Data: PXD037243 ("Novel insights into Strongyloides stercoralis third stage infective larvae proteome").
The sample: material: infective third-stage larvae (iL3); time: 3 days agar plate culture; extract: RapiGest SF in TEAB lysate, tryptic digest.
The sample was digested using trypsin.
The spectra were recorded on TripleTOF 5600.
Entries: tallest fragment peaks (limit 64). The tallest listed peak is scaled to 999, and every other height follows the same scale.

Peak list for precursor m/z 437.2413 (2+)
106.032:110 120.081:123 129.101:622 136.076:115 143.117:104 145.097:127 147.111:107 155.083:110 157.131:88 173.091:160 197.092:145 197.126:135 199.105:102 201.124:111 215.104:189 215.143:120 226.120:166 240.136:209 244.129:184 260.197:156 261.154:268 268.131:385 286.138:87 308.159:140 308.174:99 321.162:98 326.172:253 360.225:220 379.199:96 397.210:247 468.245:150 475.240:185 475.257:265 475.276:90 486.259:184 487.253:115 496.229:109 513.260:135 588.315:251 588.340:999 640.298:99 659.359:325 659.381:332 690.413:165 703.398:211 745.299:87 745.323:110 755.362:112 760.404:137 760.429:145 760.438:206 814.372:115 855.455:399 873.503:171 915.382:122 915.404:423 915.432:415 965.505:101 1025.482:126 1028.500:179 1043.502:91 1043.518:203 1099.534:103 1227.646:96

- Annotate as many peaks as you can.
  y1 +K 147.11
y2 +N 261.15
y3 +V 360.23
y4 +D 475.26
y5 +I 588.34
y6 +A 659.38
y7 +T 760.43
b2 +[+42.0106]-AT 215.10
b3 +A 286.14
y1-H2O 129.10
y2-NH3 244.13
b2-H2O 197.09
b3-H2O 268.13

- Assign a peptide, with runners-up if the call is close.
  {"[+42.0106]-ATAIDVNK": "secure"}

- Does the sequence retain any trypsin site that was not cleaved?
  Count: 0.

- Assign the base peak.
  It is y5 at m/z 588.340: the last 5 residues (IDVNK), charge 1+.

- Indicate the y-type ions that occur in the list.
  y1, y2, y3, y4, y5, y6 and y7.